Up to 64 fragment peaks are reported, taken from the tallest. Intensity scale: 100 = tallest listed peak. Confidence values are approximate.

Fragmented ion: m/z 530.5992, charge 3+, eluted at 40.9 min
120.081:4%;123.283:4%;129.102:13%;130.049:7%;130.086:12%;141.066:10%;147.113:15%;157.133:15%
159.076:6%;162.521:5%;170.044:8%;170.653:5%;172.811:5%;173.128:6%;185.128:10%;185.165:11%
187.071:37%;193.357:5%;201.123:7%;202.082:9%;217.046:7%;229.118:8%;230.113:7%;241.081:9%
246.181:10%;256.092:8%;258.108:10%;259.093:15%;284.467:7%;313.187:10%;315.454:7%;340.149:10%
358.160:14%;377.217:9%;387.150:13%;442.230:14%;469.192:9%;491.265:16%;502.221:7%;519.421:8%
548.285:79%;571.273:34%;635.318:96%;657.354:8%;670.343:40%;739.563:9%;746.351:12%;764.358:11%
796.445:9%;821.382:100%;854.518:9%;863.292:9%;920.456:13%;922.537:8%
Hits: {"LAQEEVVGESGGGMVK": 0.99}
Formula: C66H112N18O25S; Calculated mass: 1588.7767 Da; Precursor mass error: -0.6 ppm; Bond coverage: 12 of 15; Source protein: Nucleoid-associated protein THSYN_15640 (THSYN_15640, A0A2K8U9H9); Protein positions: 26-41; Order taken from the database: L1-A2, G12-M14
Annotation: 147.11 y1+, 246.18 y2+, 491.27 y5+, 548.29 y6+, 635.32 y7+, 764.36 y8+, 821.38 y9+, 920.46 y10+, 185.13 b2+, 313.19 b3+, 442.23 b4+, 571.27 b5+, 670.34 b6+, 129.10 y1-H2O+, 130.09 y1-NH3+, 746.35 y8-H2O+, 157.13 a2+, 159.08 GE-CO internal, 187.07 GE internal, 201.12 EV-CO internal, 202.08 SGG internal, 229.12 EV internal, 230.11 QE-CO internal, 241.08 EE-H2O internal, 258.11 QE internal, 259.09 EE internal, 340.15 EEV-H2O internal, 358.16 EEV internal, 387.15 QEE internal

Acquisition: Biological source: Candidatus Thiodictyon syntrophicum str. Cad16. Sample details: strain: Cad16T; genome: GCA_002813775.1; material: cells from in situ dialysis bag culture; medium: autotrophic Pfennig's medium II; setting: Lake Cadagno chemocline, in situ. Proteins were proteolysed with trypsin. Tandem mass spectra were obtained on Q Exactive by means of HCD fragmentation.